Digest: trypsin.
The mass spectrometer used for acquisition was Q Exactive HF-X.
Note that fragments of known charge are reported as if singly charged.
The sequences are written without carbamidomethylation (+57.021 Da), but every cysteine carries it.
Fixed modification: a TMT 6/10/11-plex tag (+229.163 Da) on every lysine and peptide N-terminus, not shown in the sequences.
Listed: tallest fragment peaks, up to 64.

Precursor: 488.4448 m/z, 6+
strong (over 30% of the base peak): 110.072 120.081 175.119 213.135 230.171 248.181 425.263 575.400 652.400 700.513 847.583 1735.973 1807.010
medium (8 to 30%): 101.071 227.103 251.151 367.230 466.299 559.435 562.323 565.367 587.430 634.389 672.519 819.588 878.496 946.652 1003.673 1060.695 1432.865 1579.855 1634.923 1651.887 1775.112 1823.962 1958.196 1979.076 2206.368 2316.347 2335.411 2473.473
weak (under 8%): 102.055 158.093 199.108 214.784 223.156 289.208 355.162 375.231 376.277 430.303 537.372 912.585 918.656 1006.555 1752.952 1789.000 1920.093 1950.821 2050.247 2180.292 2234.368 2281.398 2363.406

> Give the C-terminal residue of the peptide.
Arginine, written R.

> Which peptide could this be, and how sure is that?
HVVSPEQIATSDKMQHFKR
How sure: 0.99

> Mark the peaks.
175.12 y1; 1432.87 y7; 1634.92 y9; 1735.97 y10; 1807.01 y11; 1920.09 y12; 367.23 b1; 466.30 b2; 565.37 b3; 652.40 b4; 375.23 b5 2+; 878.50 b6; 1006.56 b7; 158.09 y1-NH3; 1789.00 y11-H2O; 634.39 b4-H2O; 537.37 a3; 355.16 int PEQ; 101.07 Q immonium; 102.06 E immonium; 110.07 H immonium; 120.08 F immonium; 230.17 tag ion

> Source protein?
Zinc finger protein 644 (ZNF644, Q9H582), residues 997 to 1015.

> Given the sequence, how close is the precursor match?
theoretical_mz=488.4450; error=-0.4 ppm.